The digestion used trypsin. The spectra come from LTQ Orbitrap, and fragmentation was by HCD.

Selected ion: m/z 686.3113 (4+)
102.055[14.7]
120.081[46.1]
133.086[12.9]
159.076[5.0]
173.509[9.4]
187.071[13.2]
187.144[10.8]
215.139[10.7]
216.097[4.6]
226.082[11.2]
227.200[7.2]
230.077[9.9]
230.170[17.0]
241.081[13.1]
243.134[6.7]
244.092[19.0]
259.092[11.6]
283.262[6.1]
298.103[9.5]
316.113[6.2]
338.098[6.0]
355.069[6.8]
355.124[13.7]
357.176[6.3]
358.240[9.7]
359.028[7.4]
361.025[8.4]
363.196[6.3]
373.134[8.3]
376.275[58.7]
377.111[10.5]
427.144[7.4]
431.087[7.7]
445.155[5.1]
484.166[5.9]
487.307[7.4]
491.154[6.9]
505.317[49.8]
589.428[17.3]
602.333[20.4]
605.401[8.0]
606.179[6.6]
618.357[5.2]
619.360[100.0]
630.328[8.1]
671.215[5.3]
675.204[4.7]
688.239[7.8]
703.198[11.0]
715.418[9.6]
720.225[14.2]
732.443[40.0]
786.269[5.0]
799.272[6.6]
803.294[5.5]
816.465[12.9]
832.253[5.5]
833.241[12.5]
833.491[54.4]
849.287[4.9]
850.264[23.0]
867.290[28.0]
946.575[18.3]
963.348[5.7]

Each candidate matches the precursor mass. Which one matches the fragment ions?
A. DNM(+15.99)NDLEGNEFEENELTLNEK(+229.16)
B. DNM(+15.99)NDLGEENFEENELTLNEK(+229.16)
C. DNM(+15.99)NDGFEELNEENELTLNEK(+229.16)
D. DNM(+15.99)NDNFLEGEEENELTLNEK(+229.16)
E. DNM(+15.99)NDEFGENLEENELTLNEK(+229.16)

Answer: D

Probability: 0.99
Interpreted peaks:
376.28  y1 +K(+229.16)
505.32  y2 +E
619.36  y3 +N
732.44  y4 +L
833.49  y5 +T
946.58  y6 +L
230.08  b2 +DN
377.11  b3 +M(+15.99)
491.15  b4 +N
606.18  b5 +D
720.23  b6 +N
867.29  b7 +F
487.31  y2-H2O
602.33  y3-NH3
715.42  y4-NH3
816.47  y5-NH3
703.20  b6-NH3
803.29  b7-CH4SO
849.29  b7-H2O
850.26  b7-NH3
963.35  b8-NH3
159.08  internal-EG-CO
187.07  internal-EG
187.14  internal-LT-CO
215.14  internal-LT
216.10  internal-EN-CO
226.08  internal-EN-H2O
241.08  internal-EE-H2O
243.13  internal-LE
244.09  internal-EN
259.09  internal-EE
298.10  internal-EGE-H2O
316.11  internal-EGE
355.12  internal-EEN-H2O
357.18  internal-NEL
373.13  internal-EEN
445.16  internal-EGEE
102.06  imm E
120.08  imm F
230.17  cleaved tag